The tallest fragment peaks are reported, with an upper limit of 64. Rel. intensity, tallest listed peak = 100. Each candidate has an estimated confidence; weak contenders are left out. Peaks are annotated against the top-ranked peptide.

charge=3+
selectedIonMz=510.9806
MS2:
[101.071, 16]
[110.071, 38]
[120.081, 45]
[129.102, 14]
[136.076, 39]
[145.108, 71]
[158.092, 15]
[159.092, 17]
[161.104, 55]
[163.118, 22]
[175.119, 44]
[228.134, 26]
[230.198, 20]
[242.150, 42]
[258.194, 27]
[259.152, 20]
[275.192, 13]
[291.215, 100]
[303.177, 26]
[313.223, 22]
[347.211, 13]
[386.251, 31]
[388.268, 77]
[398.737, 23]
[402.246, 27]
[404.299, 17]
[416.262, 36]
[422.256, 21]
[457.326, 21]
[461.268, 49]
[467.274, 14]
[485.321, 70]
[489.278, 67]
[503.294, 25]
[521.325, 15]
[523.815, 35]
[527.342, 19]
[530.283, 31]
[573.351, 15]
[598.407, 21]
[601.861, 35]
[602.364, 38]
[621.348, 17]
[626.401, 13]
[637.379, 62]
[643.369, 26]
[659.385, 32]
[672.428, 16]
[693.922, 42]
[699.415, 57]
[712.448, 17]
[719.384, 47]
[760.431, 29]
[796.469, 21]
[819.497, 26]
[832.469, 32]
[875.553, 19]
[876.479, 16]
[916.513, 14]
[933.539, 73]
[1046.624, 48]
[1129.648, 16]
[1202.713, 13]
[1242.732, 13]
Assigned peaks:
ion	m/z
y1 +K(itraq4)	291.215
y2 +P	388.268
y4 +QR	672.428
y5 +F	819.497
y6 +N	933.539
y6++	467.274
y7 +I	1046.624
y7++	523.815
y8++ +V	573.351
y9 +G	1202.713
y9++	601.861
y10++ +A	637.379
b1 +(itraq4)-L	258.194
b3 +AG	386.251
b4 +V	485.321
b5 +I	598.407
b6 +N	712.448
y3-NH3	527.342
y6-NH3	916.513
a1	230.198
a4	457.326
int(AGV)	228.134
imm. Q	101.071
imm. F	120.081
intact tag	145.108
y9++ 13C	602.364
Putative IDs: {"(itraq4)-LAGVINFQRPK(itraq4)": "very strong"}
Modified residues: an iTRAQ 4-plex tag on the N-terminus and an iTRAQ 4-plex tag on K11; Cleavages seen: 9 of 10; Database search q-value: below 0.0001; Neutral mass: 1529.920 Da

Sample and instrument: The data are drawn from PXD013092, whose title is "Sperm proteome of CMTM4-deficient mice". The origin of the sample is Mus musculus. Experimental condition: material: sperm; itraq mix: Cmtm4 knockout and wild type. Peptides were produced with trypsin as the protease. Instrument: Q Exactive.